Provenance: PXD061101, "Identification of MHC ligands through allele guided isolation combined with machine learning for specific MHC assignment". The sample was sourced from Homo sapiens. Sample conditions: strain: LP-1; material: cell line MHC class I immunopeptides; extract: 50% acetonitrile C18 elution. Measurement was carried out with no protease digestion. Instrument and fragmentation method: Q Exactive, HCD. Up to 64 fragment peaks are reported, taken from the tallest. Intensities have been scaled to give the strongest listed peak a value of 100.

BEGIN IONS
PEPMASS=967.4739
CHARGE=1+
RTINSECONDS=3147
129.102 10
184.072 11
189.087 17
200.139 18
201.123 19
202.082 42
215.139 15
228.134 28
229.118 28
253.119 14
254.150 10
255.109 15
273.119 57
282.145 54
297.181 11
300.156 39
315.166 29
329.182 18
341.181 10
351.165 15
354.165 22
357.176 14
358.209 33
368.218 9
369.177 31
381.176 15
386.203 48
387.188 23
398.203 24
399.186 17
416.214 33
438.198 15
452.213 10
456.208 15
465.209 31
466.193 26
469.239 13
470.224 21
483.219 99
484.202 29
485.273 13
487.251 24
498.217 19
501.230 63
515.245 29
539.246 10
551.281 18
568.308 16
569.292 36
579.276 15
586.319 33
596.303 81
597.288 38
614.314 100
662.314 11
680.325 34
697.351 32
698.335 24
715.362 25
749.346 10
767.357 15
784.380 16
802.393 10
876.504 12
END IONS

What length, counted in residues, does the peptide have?
9 residues long.

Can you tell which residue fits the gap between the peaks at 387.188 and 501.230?
Observed difference: 114.042. Matching residue: asparagine (N). Residue mass: 114.043.

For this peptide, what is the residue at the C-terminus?
Phenylalanine, F.

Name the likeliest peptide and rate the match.
EVASNITSF
Assignment confidence: 99%

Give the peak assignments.
184.072 -> int SN-H2O, 189.087 -> int TS, 200.139 -> int NI-CO, 201.123 -> a2, 202.082 -> int SN, 215.139 -> int IT, 228.134 -> int NI, 229.118 -> b2, 253.119 -> y2, 255.109 -> int ASN-H2O, 273.119 -> int ASN, 300.156 -> b3, 315.166 -> int SNI, 329.182 -> int NIT, 354.165 -> y3, 369.177 -> b4-H2O, 386.203 -> int ASNI, 387.188 -> b4, 416.214 -> int SNIT, 483.219 -> b5-H2O, 484.202 -> b5-NH3, 501.230 -> b5, 586.319 -> a6, 596.303 -> b6-H2O, 597.288 -> b6-NH3, 614.314 -> b6, 697.351 -> b7-H2O, 698.335 -> b7-NH3, 715.362 -> b7, 784.380 -> b8-H2O, 802.393 -> b8

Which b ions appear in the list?
b2, b3, b4, b5, b6, b7 and b8.

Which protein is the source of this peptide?
Elongator complex protein 1 (ELP1, O95163), residues 636 to 644.